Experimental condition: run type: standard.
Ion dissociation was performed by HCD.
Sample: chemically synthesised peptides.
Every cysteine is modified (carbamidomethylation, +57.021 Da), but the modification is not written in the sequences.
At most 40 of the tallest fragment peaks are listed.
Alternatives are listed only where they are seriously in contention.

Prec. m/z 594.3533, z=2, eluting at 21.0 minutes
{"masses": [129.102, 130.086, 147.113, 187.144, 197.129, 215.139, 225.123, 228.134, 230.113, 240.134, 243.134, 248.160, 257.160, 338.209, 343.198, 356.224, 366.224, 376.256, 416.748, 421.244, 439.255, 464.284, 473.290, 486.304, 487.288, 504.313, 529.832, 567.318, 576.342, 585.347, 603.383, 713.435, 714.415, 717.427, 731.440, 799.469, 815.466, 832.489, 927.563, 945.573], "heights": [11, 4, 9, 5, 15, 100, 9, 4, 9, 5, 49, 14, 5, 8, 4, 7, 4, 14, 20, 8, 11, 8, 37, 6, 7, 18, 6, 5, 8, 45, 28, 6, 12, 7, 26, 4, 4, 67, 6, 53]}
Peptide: EILTQVQKTK (99%)
Modified residues: none; Molecular formula: C52H94N14O17; Explained intensity: 91%; Bond coverage: 9 of 9; Measured neutral mass: 1186.692 Da; Residues the ladder does not order: none
Assigned peaks: 147.11 is y1, 248.16 is y2, 376.26 is y3, 504.31 is y4, 603.38 is y5, 731.44 is y6, 366.22 is y6 2+, 832.49 is y7, 416.75 is y7 2+, 945.57 is y8, 473.29 is y8 2+, 529.83 is y9 2+, 243.13 is b2, 129.10 is y1-H2O, 130.09 is y1-NH3, 486.30 is y4-H2O, 487.29 is y4-NH3, 713.44 is y6-H2O, 714.42 is y6-NH3, 815.47 is y7-NH3, 927.56 is y8-H2O, 464.28 is y8-H2O 2+, 225.12 is b2-H2O, 338.21 is b3-H2O, 439.26 is b4-H2O, 567.32 is b5-H2O, 215.14 is a2, 585.35 is precursor-H2O 2+, 228.13 is int. QV, 230.11 is int. TQ, 257.16 is int. QK, 343.20 is int. LTQ